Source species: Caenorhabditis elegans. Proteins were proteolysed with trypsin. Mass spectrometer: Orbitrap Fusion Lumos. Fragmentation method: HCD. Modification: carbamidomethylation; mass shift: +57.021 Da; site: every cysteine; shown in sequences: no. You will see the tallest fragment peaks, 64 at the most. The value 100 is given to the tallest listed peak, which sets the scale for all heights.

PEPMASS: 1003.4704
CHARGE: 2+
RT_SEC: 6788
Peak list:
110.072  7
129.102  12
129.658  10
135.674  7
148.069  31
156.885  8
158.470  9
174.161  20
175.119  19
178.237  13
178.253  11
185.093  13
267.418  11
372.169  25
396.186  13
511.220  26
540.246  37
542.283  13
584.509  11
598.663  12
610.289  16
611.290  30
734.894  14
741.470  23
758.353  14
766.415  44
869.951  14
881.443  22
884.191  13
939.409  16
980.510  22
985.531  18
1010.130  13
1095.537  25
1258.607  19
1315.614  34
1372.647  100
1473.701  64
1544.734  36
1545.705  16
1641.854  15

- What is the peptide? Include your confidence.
  TTTGTATGGYDVDLISYDR
Probability correct: 99%

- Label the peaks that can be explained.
  y1 175.12
y4 540.25
y6 766.42
y7 881.44
y8 980.51
y9 1095.54
y10 1258.61
y11 1315.61
y12 1372.65
y13 1473.70
y14 1544.73
b2-H2O 185.09